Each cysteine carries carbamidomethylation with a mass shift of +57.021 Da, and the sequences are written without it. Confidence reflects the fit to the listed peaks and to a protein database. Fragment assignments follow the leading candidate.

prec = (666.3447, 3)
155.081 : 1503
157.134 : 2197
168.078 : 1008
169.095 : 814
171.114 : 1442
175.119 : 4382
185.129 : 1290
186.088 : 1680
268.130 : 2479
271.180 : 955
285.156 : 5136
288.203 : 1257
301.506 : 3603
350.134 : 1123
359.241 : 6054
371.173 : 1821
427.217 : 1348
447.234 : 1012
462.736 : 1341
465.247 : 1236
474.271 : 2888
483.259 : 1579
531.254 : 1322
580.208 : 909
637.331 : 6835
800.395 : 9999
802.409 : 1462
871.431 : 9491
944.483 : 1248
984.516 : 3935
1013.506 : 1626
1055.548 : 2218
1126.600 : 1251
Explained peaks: 175.12 = y1 +R, 288.20 = y2 +L, 359.24 = y3 +A, 474.27 = y4 +D, 800.40 = y6 +YY, 984.52 = y8 +LA, 1055.55 = y9 +A, 186.09 = b2 +QG, 285.16 = b3 +V, 483.26 = b5 +PT, 637.33 = b7 +PG, 871.43 = b9 +FS, 1013.51 = b11 +AA, 1126.60 = b12 +L, 271.18 = y2-NH3, 427.22 = y7-H2O(2+), 168.08 = b2-H2O, 268.13 = b3-NH3, 465.25 = b5-H2O, 155.08 = internal PG, 157.13 = internal AL-CO, 185.13 = internal AL, 350.13 = internal YDA, 531.25 = internal PGFSAA
Match: QGVPTPGFSAALAYYDALR, 0.99
Modified residues: none
Share of listed intensity explained: 84%
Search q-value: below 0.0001
Source protein: 6-phosphogluconate dehydrogenase, decarboxylating (gndA, A0ABY6IFW0)
Residues: 418-436
Measured neutral mass: 1996.012 Da
Residues whose order the peaks leave open: Q1-G2, P4-T5, P6-G7, F8-S9

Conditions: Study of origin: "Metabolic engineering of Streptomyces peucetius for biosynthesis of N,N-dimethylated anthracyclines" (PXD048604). The sample was obtained from Streptomyces peucetius subsp. caesius. The peptides result from digestion with trypsin. The spectra come from Q Exactive HF, and fragmentation was by HCD.